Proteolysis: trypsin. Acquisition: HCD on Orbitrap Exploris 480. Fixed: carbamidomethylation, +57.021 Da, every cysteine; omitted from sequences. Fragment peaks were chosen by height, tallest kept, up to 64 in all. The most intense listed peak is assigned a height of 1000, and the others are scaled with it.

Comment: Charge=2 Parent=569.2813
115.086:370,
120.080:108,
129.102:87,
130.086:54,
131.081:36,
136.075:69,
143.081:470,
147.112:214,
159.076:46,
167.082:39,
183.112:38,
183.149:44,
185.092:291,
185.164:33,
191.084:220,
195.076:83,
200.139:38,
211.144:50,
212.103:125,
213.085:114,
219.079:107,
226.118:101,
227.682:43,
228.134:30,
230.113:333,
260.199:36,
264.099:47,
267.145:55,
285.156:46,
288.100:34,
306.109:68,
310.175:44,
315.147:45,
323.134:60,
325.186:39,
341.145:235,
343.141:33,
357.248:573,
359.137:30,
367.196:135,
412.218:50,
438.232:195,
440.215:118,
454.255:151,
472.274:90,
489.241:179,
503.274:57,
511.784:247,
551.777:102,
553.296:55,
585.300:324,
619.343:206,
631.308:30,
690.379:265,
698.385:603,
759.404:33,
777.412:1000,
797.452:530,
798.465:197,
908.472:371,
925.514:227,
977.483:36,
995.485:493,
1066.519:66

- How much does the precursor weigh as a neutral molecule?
  (m/z − 1.00728) × 2 = 1136.548 Da.

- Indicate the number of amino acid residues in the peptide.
  It has 11 residues.

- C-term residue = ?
  Lysine, K.

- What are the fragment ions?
  y1 147.112, y2 260.199, y3 357.248, y4 472.274, y5 619.343, y5^2+ 310.175, y6 690.379, y7 777.412, y9 995.485, y10 1066.519, b2 143.081, b3 230.113, y1-H2O 129.102, y1-NH3 130.086, y7-H2O 759.404, y9-H2O^2+ 489.241, b3-H2O 212.103, b4-H2O 343.141, a2 115.086, internal-AS-CO 131.081, internal-AS 159.076, internal-PL-CO 183.149, internal-DP-CO 185.092, internal-SM-CO 191.084, internal-PL 211.144, internal-DP 213.085, internal-SM 219.079, internal-SMS-H2O 288.100, internal-SMS 306.109, immonium F 120.080

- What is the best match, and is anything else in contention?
  AASMSAFDPLK
Certainty: 0.99
Lower-ranked matches: none found